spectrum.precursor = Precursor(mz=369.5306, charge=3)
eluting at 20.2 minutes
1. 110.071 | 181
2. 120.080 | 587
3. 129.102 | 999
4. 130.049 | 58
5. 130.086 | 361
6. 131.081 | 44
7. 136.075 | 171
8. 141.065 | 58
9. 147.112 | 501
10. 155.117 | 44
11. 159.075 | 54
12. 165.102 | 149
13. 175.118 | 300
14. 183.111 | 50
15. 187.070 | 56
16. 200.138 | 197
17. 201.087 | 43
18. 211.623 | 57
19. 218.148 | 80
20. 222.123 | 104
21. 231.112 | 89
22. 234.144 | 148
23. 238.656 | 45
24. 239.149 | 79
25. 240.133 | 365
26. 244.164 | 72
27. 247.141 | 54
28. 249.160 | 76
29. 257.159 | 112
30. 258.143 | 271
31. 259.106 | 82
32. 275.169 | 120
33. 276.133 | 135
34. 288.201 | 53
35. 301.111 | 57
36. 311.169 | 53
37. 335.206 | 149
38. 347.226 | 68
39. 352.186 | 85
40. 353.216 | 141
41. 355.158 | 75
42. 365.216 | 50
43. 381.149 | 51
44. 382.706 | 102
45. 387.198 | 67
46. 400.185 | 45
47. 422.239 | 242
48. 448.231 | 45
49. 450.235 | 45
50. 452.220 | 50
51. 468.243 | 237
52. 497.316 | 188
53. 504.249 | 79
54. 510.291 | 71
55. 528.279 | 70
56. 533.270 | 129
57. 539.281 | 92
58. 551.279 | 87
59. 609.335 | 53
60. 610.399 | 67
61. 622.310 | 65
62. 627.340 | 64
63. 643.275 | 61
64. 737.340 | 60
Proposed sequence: QKLDAEFQK (confident)
Modified residues: none
Elemental formula: C49H79N13O16
Calculated monoisotopic mass: 1105.5768 Da
Mass error: -6.1 ppm
Share of listed intensity explained: 57%
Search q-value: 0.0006
From protein: PRKR-interacting protein 1 (PRKRIP1, Q9H875)
Location: 103-111
Species: Homo sapiens
Precursor neutral mass: 1105.570 Da
Stretches of unproven order: Q1-K2
Ion assignments: 129.10 y1-H2O, 120.08 b2-H2O^2+, 147.11 y1, 240.13 b2-NH3, 130.09 y1-NH3, 258.14 y2-NH3, 422.24 y3, 468.24 b4-NH3, 353.22 b3-NH3, 276.13 FQ internal, 533.27 y4-H2O, 275.17 y2, 257.16 b2, 539.28 b5-NH3, 551.28 y4, 239.15 b2-H2O, 622.31 y5, 737.34 y6, 211.62 y3^2+, 187.07 DA internal, 159.08 DA-CO internal, 201.09 AE internal

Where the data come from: The origin of the sample is Homo sapiens. Sample details: strain: A549; material: cell lysate immunoprecipitate; extract: anti-FLAG immunoprecipitation. Digestion: trypsin. Spectra were recorded on Orbitrap Exploris 480 using HCD fragmentation.